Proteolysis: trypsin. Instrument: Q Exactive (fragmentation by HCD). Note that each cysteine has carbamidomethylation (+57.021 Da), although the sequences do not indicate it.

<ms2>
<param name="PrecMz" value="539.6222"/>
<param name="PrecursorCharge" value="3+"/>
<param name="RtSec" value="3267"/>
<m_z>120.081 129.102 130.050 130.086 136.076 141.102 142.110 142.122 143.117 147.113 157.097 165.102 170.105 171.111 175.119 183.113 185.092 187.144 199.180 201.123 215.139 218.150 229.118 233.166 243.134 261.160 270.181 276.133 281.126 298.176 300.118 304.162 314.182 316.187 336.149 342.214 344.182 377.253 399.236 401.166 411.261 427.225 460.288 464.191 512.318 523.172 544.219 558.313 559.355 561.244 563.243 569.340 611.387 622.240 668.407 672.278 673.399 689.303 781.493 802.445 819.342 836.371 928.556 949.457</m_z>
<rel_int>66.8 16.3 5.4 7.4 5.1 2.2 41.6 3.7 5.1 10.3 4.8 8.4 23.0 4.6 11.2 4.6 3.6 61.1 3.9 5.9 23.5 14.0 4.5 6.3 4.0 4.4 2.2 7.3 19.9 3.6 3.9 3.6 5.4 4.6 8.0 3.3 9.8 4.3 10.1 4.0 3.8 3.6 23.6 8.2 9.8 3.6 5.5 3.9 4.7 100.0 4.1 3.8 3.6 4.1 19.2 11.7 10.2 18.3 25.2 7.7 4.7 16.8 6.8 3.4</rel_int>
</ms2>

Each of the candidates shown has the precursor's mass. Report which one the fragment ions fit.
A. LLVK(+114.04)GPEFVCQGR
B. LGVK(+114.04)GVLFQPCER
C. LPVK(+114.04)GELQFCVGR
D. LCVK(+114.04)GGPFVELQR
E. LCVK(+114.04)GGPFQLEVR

Selected: B, LGVK(+114.04)GVLFQPCER. Matched b and y ions per candidate: 1 for A, 15 for B, 1 for C, 1 for D and 1 for E.

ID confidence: 0.99
Fragment matches: 120.081 = immonium F; 129.102 = internal-GV-CO; 143.117 = a2; 157.097 = internal-GV; 171.111 = b2; 175.119 = y1; 233.166 = internal-LF-CO; 261.160 = internal-LF; 270.181 = b3; 276.133 = internal-FQ; 281.126 = y4++; 304.162 = y2; 336.149 = y5-H2O++; 342.214 = internal-VK(+114.04); 399.236 = internal-GVK(+114.04); 464.191 = y3; 512.318 = b4; 544.219 = y4-NH3; 561.244 = y4; 569.340 = b5; 668.407 = b6; 672.278 = y5-NH3; 689.303 = y5; 781.493 = b7; 819.342 = y6-NH3; 836.371 = y6; 928.556 = b8; 949.457 = y7